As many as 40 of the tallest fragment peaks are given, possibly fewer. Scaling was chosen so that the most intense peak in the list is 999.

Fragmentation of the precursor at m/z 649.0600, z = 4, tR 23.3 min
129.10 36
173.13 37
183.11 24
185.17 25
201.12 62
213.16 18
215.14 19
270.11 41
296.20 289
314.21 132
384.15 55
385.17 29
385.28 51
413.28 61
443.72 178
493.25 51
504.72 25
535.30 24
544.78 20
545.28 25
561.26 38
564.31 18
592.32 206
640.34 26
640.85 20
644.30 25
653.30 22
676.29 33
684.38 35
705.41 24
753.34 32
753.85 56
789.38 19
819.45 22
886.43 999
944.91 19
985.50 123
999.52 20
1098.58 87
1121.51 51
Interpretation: TVEM[Oxidation]HHEQLPSAEPGDNIGFNVR - high
Theoretical neutral mass: 2592.2027 Da
Mass error: +3.2 ppm
Organism: Methanococcus maripaludis
Observed mass: 2592.211 Da
Order taken from the database: T1-V2, E3-Q8, P10-S11, A12-E13, P14-D16, F20-R23
Assignments: 173.13 a2, 183.11 b2-H2O, 201.12 b2, 270.11 internal PGD, 384.15 internal PGDN, 504.72 b8(2+), 535.30 y4, 544.78 y10(2+), 545.28 y10(2+) iso1, 561.26 b9(2+), 592.32 y5, 653.30 b11(2+), 705.41 y6, 753.34 b13(2+), 753.85 b13(2+) iso1, 819.45 y7, 944.91 b17(2+), 1121.51 b9
Looks chimeric with: VTIVPINEEER [z=2] - 314.21 b3, 413.28 b4, 676.29 y5, 789.38 y6, 886.43 y7, 985.50 y8, 1098.58 y9

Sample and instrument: Species in the dataset: Nitratidesulfovibrio vulgaris str. Hildenborough and Methanococcus maripaludis S2. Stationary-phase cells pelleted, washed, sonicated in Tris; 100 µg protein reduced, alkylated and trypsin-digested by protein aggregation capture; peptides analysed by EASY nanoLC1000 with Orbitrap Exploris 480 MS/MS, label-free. Recorded for this sample: treatment: monoculture; material: whole cells; medium: CCMA medium, anaerobic, 37 °C; time: stationary phase. enzyme=trypsin. The mass spectrometer used was Orbitrap Exploris 480, with HCD as the fragmentation method.